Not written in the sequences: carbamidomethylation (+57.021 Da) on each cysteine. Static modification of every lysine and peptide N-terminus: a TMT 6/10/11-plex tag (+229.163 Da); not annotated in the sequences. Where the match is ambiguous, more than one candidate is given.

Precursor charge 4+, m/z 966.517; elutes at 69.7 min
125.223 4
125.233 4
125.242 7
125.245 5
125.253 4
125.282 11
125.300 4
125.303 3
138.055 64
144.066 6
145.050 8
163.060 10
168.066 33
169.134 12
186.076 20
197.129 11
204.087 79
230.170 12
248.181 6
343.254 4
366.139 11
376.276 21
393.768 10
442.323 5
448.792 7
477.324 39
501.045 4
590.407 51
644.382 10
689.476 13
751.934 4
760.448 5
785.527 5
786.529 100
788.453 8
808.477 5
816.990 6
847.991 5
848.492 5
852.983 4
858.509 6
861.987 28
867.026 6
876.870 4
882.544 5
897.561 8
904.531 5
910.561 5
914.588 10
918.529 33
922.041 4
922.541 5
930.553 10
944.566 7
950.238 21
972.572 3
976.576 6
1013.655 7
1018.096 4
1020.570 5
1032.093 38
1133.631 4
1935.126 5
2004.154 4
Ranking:
  LVSDKVN[Glycan:HexNAc2Hex5]GTFIVQPVLTK as its M+1 isotope: very likely
Mods: an N-glycan of composition HexNAc2Hex5 on N7
Calculated monoisotopic mass: 3861.0365 Da
Share of listed intensity explained: 70%
Bonds covered: 11 of 17
Taxon: Gadus morhua
Peaks accounted for: 376.28 -> y1, 477.32 -> y2, 590.41 -> y3, 689.48 -> y4, 786.53 -> y5, 393.77 -> y5(2+), 914.59 -> y6, 1013.66 -> y7, 343.25 -> b1, 442.32 -> b2, 644.38 -> b4, 760.45 -> b10(2+), 816.99 -> b11(2+), 930.55 -> b13(2+), 897.56 -> y6-NH3, 448.79 -> y6-H2O(2+), 751.93 -> b10-NH3(2+), 808.48 -> b11-NH3(2+), 922.04 -> b13-NH3(2+), 138.06 -> oxonium HexNAc fragment, 144.07 -> oxonium HexNAc fragment, 168.07 -> oxonium HexNAc-2H2O, 186.08 -> oxonium HexNAc-H2O, 204.09 -> oxonium HexNAc, 366.14 -> oxonium HexHexNAc, 882.54 -> Y0(3+), 950.24 -> Y1(3+), 169.13 -> internal-PV-CO, 197.13 -> internal-PV, 230.17 -> intact tag, 922.54 -> b13-NH3(2+) isotope

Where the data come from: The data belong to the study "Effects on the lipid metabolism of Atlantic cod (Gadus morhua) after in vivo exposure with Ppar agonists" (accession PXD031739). Organism of origin: Gadus morhua. Sample conditions: material: liver. The protease here was trypsin. Instrument: Q Exactive, HCD.